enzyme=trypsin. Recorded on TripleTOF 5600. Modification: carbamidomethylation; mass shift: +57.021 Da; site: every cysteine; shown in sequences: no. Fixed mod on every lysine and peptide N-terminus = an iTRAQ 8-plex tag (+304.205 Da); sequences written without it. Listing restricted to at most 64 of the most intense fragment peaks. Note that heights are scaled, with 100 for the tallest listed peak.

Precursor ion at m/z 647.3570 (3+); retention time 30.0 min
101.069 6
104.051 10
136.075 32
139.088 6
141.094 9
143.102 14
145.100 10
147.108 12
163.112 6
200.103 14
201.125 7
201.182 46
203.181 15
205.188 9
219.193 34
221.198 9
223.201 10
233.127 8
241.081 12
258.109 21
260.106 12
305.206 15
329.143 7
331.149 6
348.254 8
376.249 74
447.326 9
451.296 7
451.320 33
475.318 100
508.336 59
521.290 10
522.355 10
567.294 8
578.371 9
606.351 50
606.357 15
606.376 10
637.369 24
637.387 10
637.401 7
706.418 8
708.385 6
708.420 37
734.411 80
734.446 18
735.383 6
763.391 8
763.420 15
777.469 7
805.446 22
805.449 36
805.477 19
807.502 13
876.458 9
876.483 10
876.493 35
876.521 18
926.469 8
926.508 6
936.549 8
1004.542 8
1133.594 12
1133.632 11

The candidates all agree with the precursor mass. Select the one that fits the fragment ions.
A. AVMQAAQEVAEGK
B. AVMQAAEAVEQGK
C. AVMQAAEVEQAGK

(A)

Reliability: 99%
Fragment matches: imm. M = 104.051, internal-QA = 200.103, internal-QE = 258.109, internal-MQ = 260.106, internal-AQE = 329.143, a1 = 348.254, b1 = 376.249, a2 = 447.326, y1 = 451.320, b2 = 475.318, y2 = 508.336, a3 = 578.371, b3 = 606.357, y3 = 637.387, a4 = 706.418, y4 = 708.420, b4 = 734.411, b5 = 805.449, y5 = 807.502, b6 = 876.493, y6 = 936.549, b7 = 1004.542, b8 = 1133.594